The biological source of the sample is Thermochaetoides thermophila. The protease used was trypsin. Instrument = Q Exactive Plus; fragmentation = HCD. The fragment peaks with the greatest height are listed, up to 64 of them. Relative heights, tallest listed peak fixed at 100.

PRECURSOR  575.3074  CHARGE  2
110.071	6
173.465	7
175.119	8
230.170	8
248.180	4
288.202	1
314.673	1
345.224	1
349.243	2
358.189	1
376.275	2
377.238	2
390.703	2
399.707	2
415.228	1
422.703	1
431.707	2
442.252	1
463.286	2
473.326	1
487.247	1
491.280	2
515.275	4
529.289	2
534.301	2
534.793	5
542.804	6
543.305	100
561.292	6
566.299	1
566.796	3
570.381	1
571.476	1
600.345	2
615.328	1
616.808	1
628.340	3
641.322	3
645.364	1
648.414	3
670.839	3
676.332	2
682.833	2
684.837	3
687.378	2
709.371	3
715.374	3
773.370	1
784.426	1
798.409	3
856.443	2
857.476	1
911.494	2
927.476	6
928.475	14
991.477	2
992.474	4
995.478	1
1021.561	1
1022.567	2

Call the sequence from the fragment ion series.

The 2+ precursor ion, m/z 575.3074, has neutral mass 1148.600 Da.

y series, read from the C-terminus, starting from water plus a proton (19.018):
y1 175.119: +156.101 = R
y2 288.202: +113.083 = L/I
y(n) 773.370: +485.168 = a gap, left open
MH+ exceeds the last y ion by 376.24, corresponding to F with the terminal +229.16

The b ladder begins at 1.007 (a proton) and is read from the N-terminus:
b1 377.238: +376.231 = F with the terminal +229.16
b2 491.280: +114.042 = N
b3 628.340: +137.060 = H
b4 715.374: +87.034 = S
MH+ minus water minus the last b ion: 416.22 = a gap, left open

b 715.374 plus y 288.202 differs from the neutral mass plus two protons by 147.04 = M(+15.99)

The peptide assignment is (+229.16)-FNHSM(+15.99)IR, for which the calculated mass is 1148.596 Da. These steps cannot tell L from I.

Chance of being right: 90%
Annotation: y1 175.119, y2 288.202, y6 773.370, b1 377.238, b2 491.280, b3 628.340, b4 715.374, b4^2 358.189, b5^2 431.707, y5-H2O 641.322, y6-CH4SO 709.371, b5-CH4SO 798.409, b5-H2O^2 422.703, b6-CH4SO 911.494, a1 349.243, a2 463.286, a3 600.345, a4 687.378, precursor-CH4SO^2 543.305, precursor-H2O^2 566.299, precursor-NH3^2 566.796, imm(H) 110.071, whole tag 230.170